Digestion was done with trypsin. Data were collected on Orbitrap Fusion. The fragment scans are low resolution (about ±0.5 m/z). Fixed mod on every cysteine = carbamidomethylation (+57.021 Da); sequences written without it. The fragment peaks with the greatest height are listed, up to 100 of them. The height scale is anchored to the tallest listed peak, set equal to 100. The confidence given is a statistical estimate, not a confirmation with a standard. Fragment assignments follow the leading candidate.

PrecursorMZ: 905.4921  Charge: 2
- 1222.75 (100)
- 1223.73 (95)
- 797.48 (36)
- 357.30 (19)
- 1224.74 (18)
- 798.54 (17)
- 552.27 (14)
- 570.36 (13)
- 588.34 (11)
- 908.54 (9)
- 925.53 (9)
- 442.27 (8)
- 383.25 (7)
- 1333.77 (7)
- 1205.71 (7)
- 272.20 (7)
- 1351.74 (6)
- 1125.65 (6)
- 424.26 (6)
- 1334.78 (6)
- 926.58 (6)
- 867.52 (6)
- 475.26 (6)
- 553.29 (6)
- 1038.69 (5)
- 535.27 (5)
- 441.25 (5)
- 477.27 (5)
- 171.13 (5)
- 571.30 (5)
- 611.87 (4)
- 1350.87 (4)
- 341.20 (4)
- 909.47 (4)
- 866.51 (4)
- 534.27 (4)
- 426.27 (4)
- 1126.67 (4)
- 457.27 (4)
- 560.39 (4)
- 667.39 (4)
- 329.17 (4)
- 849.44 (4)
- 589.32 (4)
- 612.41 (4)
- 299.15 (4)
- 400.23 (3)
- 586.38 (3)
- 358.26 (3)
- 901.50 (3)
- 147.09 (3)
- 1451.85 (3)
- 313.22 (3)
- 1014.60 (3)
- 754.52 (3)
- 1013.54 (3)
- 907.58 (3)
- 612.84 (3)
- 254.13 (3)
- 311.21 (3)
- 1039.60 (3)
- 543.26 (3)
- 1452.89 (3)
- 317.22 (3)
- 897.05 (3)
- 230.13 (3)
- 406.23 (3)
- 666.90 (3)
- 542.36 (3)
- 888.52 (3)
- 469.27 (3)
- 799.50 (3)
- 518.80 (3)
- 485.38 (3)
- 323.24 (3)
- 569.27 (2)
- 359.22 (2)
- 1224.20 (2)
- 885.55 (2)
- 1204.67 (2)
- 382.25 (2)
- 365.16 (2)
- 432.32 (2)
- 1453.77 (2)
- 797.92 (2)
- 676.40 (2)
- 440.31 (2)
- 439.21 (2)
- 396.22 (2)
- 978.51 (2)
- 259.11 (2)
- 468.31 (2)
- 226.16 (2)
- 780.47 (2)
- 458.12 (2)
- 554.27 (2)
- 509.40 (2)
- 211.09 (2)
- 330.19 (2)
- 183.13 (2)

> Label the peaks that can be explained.
147.09 y1 | 171.13 b2 | 254.13 b3-H2O | 272.20 b3 | 341.20 b4-H2O | 357.30 y3 | 358.26 y3+i | 432.32 a5 | 442.27 b5-H2O | 468.31 y4-NH3 | 485.38 y4 | 560.39 a6 | 570.36 b6-H2O | 586.38 y5 | 588.34 b6 | 589.32 b6+i | 667.39 b7-H2O | 780.47 y7-NH3 | 797.48 y7 | 867.52 b9-H2O | 885.55 b9 | 907.58 y8-H2O | 908.54 y8-NH3 | 909.47 y8-NH3+i | 925.53 y8 | 926.58 y8+i | 1013.54 b10 | 1038.69 y9 | 1039.60 y9+i | 1125.65 y10 | 1126.67 y10+i | 1204.67 y11-H2O | 1205.71 y11-NH3 | 1222.75 y11 | 1223.73 y11+i | 1333.77 y12-NH3 | 1334.78 y12-NH3+i | 1350.87 y12 | 1451.85 y13 | 1452.89 y13+i | 1453.77 b14

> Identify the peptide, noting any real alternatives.
IGTSTQPSIQPNTQPIK, near certain, 99%

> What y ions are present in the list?
y1, y3, y4, y5, y7, y8, y9, y10, y11, y12 and y13.